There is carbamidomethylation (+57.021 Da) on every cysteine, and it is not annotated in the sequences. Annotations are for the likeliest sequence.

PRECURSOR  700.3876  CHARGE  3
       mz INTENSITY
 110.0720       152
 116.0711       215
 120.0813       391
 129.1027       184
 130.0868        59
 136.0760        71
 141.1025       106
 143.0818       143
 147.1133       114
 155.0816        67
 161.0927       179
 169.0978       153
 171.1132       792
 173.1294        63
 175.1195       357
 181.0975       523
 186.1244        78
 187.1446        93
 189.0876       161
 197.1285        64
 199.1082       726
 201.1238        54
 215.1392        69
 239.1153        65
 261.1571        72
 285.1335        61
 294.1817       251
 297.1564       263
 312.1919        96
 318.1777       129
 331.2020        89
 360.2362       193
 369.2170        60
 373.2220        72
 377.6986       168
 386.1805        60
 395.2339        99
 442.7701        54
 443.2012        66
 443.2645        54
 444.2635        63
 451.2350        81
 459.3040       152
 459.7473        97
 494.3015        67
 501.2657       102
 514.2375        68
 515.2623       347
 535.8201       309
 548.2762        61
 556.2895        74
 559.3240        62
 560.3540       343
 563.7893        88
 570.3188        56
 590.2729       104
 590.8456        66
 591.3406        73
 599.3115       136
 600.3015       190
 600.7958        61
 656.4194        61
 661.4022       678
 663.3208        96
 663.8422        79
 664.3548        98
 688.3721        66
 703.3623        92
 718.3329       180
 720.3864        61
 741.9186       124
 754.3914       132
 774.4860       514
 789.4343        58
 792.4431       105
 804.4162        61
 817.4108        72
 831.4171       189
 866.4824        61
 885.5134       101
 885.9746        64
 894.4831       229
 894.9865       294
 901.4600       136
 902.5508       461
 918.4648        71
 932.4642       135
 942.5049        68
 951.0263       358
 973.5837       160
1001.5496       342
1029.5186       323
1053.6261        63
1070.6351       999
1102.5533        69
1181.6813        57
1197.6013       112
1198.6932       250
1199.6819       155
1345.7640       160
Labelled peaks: 1070.64: y10, 171.11: a2, 199.11: b2, 661.40: y6, 181.10: b2-H2O, 774.49: y7, 902.55: y8, 120.08: Imm-F, 951.03: y17²⁺, 175.12: y1, 515.26: b9²⁺, 560.35: y5, 1001.55: y18²⁺, 1029.52: b9, 535.82: y10²⁺, 894.99: y16²⁺+i, 297.16: int(QPA), 294.18: b3-H2O, 1198.69: y11, 894.48: y16²⁺, 360.24: y3, 377.70: b7²⁺, 1345.76: y12, 973.58: y9, 169.10: int(PA), 110.07: Imm-H, 459.30: y4, 599.31: b11²⁺, 901.46: b8, 754.39: b7, 741.92: y13²⁺, 1197.60: b11, 141.10: int(PA-CO), 792.44: y14²⁺, 885.51: y8-NH3, 312.19: b3, 187.14: int(TL-CO), 331.20: y6²⁺, 563.79: b10²⁺, 451.24: b8²⁺, 186.12: int(GK), 591.34: y11-NH3²⁺, 215.14: int(TL), 942.50: y17-NH3²⁺, 590.85: y11-H2O²⁺, 239.12: int(TH), 197.13: int(TL-H2O), 885.97: y16-NH3²⁺, 173.13: int(TV-CO), 285.13: int(HF), 386.18: int(FTH), 369.22: b4, 442.77: y8-H2O²⁺, 443.26: y8-NH3²⁺, 201.12: int(TV)
Possible sequences:
- PTLGFTHFQPAQLTTVGKR, probability 99%
Modified residues: none
Molecular formula: C96H151N27O26
Explained intensity: 74%
Bond coverage: 17 of 18
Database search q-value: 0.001
Organism: Homo sapiens
Neutral mass: 2098.141 Da
Specificity: one end was not made by the enzyme
Order taken from the database: G17-K18

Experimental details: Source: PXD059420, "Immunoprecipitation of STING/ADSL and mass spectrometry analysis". Sample source (organism): Homo sapiens. Sample details: strain: BT-549; material: cells; genotype: Flag-STING expression; treatment: anti-Flag immunoprecipitation. The digesting enzyme was trypsin. Instrument: LTQ Orbitrap Elite, HCD.